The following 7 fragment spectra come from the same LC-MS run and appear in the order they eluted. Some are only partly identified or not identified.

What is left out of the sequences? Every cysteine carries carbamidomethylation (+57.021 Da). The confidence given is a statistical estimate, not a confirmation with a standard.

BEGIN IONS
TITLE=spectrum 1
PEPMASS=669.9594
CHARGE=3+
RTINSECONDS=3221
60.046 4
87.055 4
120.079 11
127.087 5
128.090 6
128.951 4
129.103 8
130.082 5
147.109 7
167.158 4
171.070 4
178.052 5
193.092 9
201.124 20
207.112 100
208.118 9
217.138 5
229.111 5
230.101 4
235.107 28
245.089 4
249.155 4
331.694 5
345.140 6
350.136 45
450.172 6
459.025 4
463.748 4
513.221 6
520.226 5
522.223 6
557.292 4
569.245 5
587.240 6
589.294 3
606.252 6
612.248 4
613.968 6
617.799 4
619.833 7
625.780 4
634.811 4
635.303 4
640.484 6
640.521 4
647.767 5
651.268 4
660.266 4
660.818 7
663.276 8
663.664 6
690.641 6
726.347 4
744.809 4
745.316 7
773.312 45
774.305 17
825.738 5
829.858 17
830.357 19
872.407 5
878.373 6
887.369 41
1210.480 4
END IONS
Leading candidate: SFDIGYDGEDHHIMS[+27.9949]EK 0.35
What each peak is: Imm-F 120.08, y1-18 129.10, a2 207.11, b2 235.11, b3 350.14, y4 522.22, y5 635.30, y11^2 663.28, y12^2 744.81, y12^2 13C 745.32, y13^2 773.31, y14^2 829.86, y14^2 13C 830.36, y15-18^2 878.37, y15^2 887.37

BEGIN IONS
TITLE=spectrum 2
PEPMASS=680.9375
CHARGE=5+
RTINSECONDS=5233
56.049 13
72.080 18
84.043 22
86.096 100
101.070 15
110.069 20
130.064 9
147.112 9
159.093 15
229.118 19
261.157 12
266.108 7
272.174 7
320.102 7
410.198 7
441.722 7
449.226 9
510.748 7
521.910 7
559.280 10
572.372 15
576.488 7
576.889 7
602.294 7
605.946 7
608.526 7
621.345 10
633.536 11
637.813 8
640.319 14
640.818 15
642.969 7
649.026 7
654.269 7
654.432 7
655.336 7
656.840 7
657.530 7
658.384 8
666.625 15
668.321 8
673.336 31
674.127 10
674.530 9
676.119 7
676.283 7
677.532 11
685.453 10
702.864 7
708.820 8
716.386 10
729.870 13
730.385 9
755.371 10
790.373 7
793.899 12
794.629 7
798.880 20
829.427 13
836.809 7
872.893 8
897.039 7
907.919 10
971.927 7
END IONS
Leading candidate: IDVHYNPGHIQAIQAM[+15.9949]STEPTGDWLVVLNK and a potassium ion in place of a proton (+37.956 Da), position not fixed by the fragments 0.40
What each peak is: Imm-V 72.08, Imm-E-18 84.04, Imm-L/I 86.10, Imm-Q 101.07, Imm-H 110.07, y1 147.11, Imm-W 159.09, b2 229.12, y2 261.16, b12^3 449.23, y5 572.37, b16^3 602.29, b11^2 637.81, y11^2 640.32, y11^2 13C 640.82, b12^2 673.34, parent-17^5 677.53, y6 685.45, b13^2 729.87, y13^2 755.37, y14-17^2 790.37, b14^2 793.90, y14^2 798.88, b15^2 829.43, y16^2 907.92

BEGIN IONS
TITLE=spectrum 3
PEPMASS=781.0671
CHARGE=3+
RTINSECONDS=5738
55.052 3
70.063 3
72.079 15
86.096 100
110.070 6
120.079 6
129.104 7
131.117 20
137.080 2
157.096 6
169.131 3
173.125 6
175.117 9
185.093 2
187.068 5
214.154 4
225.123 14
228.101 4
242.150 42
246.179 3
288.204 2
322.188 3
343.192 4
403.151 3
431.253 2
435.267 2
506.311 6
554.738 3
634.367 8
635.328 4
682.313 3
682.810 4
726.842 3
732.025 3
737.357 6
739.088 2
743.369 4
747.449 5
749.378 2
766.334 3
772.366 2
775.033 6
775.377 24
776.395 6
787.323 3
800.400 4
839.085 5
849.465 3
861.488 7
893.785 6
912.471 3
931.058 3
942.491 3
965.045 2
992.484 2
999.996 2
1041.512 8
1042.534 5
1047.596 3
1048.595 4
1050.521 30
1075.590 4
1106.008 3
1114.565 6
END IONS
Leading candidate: IQTDADVHGDTIS[+27.9949]VNLQALFR 0.80 / IQTDADVHGDT[+27.9949]ISVNLQALFR 0.05
The site of the modification is ambiguous.
What each peak is for the leading candidate: Imm-V 72.08, Imm-L/I 86.10, Imm-H 110.07, Imm-F 120.08, y1 175.12, a2 214.15, b2-17 225.12, b2 242.15, y2 322.19, b3 343.19, y7^2 431.25, y3 435.27, y4 506.31, y5 634.37, b13-18^2 682.31, b13-17^2 682.81, b7 743.37, y6 747.45, parent-17^3 775.38, y15^2 849.47, y7 861.49, y17^2 942.49, y18^2 1000.00, y19-18^2 1041.51, y19^2 1050.52, y9 1075.59, y20^2 1114.57

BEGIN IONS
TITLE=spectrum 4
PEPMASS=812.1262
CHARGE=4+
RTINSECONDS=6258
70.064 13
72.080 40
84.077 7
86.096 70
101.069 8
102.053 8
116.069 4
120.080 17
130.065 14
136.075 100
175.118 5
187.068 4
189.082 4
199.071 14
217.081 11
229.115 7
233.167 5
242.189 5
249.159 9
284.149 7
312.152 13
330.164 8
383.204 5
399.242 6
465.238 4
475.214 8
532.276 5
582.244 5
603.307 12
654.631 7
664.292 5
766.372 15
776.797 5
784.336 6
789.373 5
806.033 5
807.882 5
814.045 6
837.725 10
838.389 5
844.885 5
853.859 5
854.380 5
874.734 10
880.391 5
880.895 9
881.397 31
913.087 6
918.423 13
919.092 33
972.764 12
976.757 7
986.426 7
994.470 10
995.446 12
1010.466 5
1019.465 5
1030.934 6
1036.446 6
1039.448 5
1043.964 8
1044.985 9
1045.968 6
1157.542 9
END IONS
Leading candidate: ESLYNQANQIAHDEAPWVYLDYADELR with a sodium ion in place of a proton (+21.982 Da) (unlocalised) 0.90
What each peak is: Imm-P 70.06, Imm-V 72.08, Imm-L/I 86.10, Imm-Q 101.07, a1 102.05, Imm-Y 136.08, y1 175.12, b2-18 199.07, b2 217.08, b3-18 312.15, b3 330.16, int(PWV) 383.20, y3-18 399.24, b4-18 475.21, y4 532.28, y5 603.31, y6 766.37, parent-17^4 807.88, y20^3 814.05, y21^3 837.73, b15^2 853.86, y7 881.40, y23^3 918.42, y24^3 972.76, b17-18^2 986.43, y8 994.47, b17^2 995.45, y25^3 1010.47, b18-17^2 1036.45, b18^2 1044.99, y9 1157.54

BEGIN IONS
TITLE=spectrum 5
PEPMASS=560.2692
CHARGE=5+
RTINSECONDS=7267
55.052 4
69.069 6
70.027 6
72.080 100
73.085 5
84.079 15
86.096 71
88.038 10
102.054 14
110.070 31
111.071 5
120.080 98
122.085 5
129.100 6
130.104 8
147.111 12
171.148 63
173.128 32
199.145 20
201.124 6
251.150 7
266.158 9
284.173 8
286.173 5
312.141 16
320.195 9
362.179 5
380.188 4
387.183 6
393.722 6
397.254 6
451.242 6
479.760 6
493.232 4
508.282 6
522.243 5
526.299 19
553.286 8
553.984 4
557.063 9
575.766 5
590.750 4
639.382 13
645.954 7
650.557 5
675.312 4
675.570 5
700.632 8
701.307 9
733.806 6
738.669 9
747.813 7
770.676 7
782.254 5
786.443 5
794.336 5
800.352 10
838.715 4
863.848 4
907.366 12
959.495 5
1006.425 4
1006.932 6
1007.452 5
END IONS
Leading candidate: VVSLADIFEHVEGEEFGDFIELHK plus a potassium ion in place of a proton (+37.956 Da), site not determined 0.90
What each peak is: Imm-V 72.08, Imm-K-17 84.08, Imm-L/I 86.10, Imm-D 88.04, Imm-E 102.05, Imm-H 110.07, Imm-F 120.08, y1 147.11, a2 171.15, int(SL-28) 173.13, b2 199.15, int(SL) 201.12, int(LH) 251.15, y2-18 266.16, y2 284.17, b3 286.17, y5^2 320.20, int(SLAD) 387.18, y6^2 393.72, y3 397.25, y7^2 451.24, y8^2 479.76, y4-18 508.28, y4 526.30, y9^2 553.29, y5 639.38, y17^3 700.63, y11^2 701.31, y6 786.44, y13^2 794.34, y20^3 800.35, b18^2 1006.43, b18^2 13C 1006.93

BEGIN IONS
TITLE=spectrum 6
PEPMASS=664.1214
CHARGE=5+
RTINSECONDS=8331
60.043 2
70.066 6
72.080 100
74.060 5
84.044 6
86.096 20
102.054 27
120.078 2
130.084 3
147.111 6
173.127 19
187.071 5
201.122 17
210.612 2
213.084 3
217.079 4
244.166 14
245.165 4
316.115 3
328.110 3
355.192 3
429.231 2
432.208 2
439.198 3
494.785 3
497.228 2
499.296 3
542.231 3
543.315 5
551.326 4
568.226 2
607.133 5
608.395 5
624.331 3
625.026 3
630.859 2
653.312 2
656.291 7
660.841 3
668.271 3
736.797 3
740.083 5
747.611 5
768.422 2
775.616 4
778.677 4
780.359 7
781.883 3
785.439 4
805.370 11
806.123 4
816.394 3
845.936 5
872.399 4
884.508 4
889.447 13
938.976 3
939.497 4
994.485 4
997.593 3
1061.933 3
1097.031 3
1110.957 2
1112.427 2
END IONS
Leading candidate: VTEDSHVLDEGEEVSEELANVLVELGIEPK + a potassium ion in place of a proton (+37.956 Da) (site open) 0.40
What each peak is: Imm-P 70.07, Imm-V 72.08, y1^2 74.06, Imm-E-18 84.04, Imm-L/I 86.10, Imm-E 102.05, y1-17 130.08, y1 147.11, a2 173.13, int(EG) 187.07, b2 201.12, y2 244.17, int(EGE) 316.12, y3-18 355.19, b8-18^2 432.21, y9^2 499.30, y5 543.32, b12^2 656.29, y7-17 768.42, y7 785.44, y15^2 845.94, y8 884.51, y16^2 889.45, y17^2 938.98, y18-18^2 994.49, y9 997.59, b20^2 1110.96

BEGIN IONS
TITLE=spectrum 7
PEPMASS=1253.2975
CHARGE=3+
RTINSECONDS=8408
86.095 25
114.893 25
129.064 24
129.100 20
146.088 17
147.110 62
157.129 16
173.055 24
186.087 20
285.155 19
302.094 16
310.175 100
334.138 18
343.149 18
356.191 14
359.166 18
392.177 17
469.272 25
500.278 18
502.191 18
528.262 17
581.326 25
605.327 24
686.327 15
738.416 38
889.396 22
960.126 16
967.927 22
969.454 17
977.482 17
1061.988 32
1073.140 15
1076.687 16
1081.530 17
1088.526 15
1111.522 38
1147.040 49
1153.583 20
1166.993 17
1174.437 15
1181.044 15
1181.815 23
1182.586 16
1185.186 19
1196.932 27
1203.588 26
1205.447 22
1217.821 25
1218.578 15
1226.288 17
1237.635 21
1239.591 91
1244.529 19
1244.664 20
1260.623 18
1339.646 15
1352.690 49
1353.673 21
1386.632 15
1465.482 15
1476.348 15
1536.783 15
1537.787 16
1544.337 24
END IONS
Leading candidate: ALDEVN[+0.9840]DGFEELKEYIAGQVALIGTNDNPFALYK 0.70 / ALDEVNDGFEELKEYIAGQ[+0.9840]VALIGTNDNPFALYK 0.10
The site of the modification is ambiguous.
What each peak is for the leading candidate: Imm-L/I 86.10, y1-18 129.10, y1 147.11, int(GQV) 285.16, y2 310.18, int(GFE) 334.14, int(AGQV) 356.19, b5 528.26, y6 738.42, b17^2 969.45, b19^2 1061.99, y9 1081.53, b20^2 1111.52, b21^2 1147.04, y10 1182.59, b22^2 1203.59, y11 1239.59, y12 1352.69, y14 1536.78, y14 13C 1537.79

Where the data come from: Species: Haloferax mediterranei ATCC 33500. Sample conditions: strain: R-4 (ATCC 33500); material: membrane fraction (detergent micelles); genotype: wild type; treatment: anaerobic with 50 mM nitrate (denitrifying); time: 6 days anaerobic incubation; medium: 20% salt water with 0.5% yeast extract; extract: Triton X-100 solubilised membrane proteins; method: reversed-phase peptide LC, positive ESI QTOF, Auto MS/MS. The peptides come from proteins digested with trypsin. These are CID spectra.